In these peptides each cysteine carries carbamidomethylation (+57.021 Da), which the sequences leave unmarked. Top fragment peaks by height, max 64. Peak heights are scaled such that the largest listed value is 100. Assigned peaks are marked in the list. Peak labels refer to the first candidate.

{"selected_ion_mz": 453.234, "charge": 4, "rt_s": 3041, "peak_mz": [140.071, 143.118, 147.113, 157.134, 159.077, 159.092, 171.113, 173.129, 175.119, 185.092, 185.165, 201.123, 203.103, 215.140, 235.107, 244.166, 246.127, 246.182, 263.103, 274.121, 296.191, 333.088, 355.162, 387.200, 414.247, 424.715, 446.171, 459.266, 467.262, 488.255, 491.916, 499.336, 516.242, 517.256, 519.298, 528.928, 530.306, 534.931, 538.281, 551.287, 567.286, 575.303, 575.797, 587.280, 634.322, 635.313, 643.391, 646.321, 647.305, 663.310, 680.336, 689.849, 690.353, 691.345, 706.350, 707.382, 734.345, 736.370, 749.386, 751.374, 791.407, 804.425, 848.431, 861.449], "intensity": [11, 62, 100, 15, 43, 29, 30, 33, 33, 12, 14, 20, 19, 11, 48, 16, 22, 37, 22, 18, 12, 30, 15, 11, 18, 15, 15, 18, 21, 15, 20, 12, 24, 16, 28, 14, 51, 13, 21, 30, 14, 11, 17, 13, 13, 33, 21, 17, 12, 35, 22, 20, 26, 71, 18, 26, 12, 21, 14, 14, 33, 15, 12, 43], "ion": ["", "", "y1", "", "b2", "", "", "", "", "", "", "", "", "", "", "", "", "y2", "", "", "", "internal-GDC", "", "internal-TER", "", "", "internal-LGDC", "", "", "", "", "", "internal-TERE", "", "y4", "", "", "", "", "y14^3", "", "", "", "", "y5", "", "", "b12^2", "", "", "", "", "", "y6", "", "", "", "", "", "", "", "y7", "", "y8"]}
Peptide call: SATEREFKGLGDCLVK (very high)
Formula: C77H128N22O26S
Monoisotopic mass: 1808.9091 Da
Cleavages seen: 8 of 15
Protein match: ADP/ATP translocase (SLC25A5, F7BIR2)
Protein positions: 195-210
Species: Equus caballus
Neutral mass: 1808.907 Da

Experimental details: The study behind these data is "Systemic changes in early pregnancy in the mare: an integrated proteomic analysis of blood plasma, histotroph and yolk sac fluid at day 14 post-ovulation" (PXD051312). Source organism: Equus caballus. Protein digestion was performed with trypsin. Peptides were fragmented with HCD.